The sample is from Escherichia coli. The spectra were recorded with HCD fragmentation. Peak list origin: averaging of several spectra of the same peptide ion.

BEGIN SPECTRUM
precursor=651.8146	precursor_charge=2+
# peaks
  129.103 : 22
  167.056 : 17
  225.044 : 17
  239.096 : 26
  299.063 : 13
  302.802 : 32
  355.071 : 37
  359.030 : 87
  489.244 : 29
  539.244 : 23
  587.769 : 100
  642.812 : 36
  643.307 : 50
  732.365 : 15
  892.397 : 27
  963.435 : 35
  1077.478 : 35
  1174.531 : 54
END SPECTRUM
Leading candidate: KPNAC(+57.02)KDEQGR, 99%
Protein: Inosine-5'-monophosphate dehydrogenase (guaB, P0ADG7)
Fragment matches: 489.244: y4+; 732.365: y6+ +KD; 892.397: y7+ +C(+57.02); 963.435: y8+ +A; 1077.478: y9+ +N; 539.244: y9++; 1174.531: y10+ +P; 587.769: y10++; 642.812: precursor-H2O++; 643.307: precursor-NH3++